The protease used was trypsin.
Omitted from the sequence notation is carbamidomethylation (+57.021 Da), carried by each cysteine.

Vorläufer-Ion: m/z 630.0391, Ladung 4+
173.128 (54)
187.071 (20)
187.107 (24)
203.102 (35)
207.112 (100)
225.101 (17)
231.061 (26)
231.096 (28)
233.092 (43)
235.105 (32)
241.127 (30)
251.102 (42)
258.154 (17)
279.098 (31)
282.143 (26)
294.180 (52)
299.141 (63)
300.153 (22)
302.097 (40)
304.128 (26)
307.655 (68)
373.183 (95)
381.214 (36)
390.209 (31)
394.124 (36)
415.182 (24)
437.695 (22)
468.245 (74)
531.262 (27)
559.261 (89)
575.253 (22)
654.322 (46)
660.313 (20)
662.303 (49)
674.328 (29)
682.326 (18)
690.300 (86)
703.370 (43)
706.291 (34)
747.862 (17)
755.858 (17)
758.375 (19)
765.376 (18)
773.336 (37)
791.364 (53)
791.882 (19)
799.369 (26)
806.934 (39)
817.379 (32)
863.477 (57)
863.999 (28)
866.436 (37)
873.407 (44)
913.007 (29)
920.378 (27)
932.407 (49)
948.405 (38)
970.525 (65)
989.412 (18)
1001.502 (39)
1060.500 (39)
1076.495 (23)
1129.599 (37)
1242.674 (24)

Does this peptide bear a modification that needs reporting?
Reportable modification: yes; oxidation on M5.

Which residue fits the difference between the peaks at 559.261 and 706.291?
The residue mass of methionine (M) with oxidation is 147.035, which matches the gap of 147.030.

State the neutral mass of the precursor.
2516.127 Da, obtained as 4 × (m/z − 1.00728).

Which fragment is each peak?
294.180 (y2), 381.214 (y3), 468.245 (y4), 654.322 (y5), 817.379 (y6), 932.407 (y7), 1060.500 (y8), 674.328 (y11^2+), 747.862 (y12^2+), 791.364 (y13^2+), 258.154 (b2), 373.183 (b3), 559.261 (b4), 706.291 (b5), 799.369 (y6-18), 241.127 (b2-17), 531.262 (a4)

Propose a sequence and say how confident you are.
1) TRDWM[+15.9949]TESFSSLKDYWSSFK (confidence 0.95)

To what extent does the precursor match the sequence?
A theoretical m/z of 630.0402 puts the error at -1.8 ppm.

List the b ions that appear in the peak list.
b2, b3, b4 and b5.

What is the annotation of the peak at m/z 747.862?
That's y12^2+ at m/z 747.862, in other words the last 12 residues (FSSLKDYWSSFK), charge 2+.